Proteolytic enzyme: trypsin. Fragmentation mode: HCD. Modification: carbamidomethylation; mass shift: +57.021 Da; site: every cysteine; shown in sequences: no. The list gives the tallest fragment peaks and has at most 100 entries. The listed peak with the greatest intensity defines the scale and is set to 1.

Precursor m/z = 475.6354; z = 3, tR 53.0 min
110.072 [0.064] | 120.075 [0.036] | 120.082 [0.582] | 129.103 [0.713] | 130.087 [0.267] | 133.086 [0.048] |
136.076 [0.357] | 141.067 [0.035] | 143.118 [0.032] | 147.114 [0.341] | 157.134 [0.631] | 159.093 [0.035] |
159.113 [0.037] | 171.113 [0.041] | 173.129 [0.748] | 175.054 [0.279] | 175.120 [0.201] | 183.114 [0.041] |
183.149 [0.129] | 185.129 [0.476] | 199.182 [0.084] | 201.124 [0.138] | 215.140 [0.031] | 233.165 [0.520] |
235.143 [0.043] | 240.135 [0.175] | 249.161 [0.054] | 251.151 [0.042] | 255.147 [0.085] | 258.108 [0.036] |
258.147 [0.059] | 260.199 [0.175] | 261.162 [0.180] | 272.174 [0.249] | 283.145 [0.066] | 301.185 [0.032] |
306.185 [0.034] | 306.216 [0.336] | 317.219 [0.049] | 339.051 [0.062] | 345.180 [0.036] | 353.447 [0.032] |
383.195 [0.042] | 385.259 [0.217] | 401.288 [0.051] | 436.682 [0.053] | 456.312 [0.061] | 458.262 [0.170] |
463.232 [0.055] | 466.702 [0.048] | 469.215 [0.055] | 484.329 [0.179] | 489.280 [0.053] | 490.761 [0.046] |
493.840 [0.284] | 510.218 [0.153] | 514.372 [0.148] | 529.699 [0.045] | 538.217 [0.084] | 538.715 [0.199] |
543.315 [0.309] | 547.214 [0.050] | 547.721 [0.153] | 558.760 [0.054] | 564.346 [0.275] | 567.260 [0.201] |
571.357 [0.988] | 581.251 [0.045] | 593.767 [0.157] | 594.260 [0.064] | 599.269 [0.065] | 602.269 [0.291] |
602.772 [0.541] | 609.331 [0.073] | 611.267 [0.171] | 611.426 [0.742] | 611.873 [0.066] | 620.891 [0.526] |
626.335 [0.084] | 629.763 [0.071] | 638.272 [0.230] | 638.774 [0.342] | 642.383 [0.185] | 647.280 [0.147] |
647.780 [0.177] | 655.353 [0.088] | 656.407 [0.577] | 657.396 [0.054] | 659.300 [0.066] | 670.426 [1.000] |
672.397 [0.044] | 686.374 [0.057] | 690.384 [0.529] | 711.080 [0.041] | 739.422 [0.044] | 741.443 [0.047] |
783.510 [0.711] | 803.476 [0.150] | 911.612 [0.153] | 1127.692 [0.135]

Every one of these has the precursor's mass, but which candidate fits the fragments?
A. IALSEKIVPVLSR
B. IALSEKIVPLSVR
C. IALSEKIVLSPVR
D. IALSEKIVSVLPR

D fits best. The number of matched b and y ions is 12 for A, 12 for B, 12 for C and 15 for D.

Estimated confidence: almost certain
Annotation:
157.134 → a2+
175.120 → y1+
185.129 → b2+
255.147 → y2-NH3+
272.174 → y2+
345.180 → int SEK
385.259 → y3+
456.312 → y8++
458.262 → int LSEK
484.329 → y4+
564.346 → y10++
571.357 → y5+
611.873 → y11-H2O++
620.891 → y11++
642.383 → b6+
656.407 → y12++
670.426 → y6+
783.510 → y7+
911.612 → y8+
1127.692 → y10+